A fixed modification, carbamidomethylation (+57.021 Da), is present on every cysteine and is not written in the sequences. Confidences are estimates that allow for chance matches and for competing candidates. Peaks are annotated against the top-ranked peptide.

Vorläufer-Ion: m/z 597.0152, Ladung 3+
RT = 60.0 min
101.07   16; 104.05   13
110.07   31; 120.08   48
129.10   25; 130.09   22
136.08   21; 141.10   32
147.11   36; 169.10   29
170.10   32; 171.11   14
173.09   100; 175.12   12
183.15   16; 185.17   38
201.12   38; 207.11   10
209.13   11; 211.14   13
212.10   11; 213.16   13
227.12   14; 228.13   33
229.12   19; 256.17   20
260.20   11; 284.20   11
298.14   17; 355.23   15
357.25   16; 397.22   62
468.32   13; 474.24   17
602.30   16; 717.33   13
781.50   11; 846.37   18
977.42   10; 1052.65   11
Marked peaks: y1 +K (147.11), y2 +I (260.20), y7 (781.50), y10 +SAL (1052.65), b2 +PA (169.10), b3 +E (298.14), y1-H2O (129.10), y1-NH3 (130.09), a2 (141.10), imm Q (101.07), imm H (110.07)
Call: PAEQTPLSALHVATLIK, 90%
Elemental formula: C81H137N21O24
Calculated mass: 1788.0145 Da
Share of listed intensity explained: 27%
Cleavages seen: 6 of 16
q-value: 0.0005
Organism: Equus caballus
Observed mass: 1788.024 Da

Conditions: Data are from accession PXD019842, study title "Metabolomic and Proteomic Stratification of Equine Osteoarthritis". The sample comes from Equus caballus. Recorded for this sample: material: synovial fluid; extract: ProteoMiner depleted. The digestion used trypsin. MS/MS acquired on Q Exactive.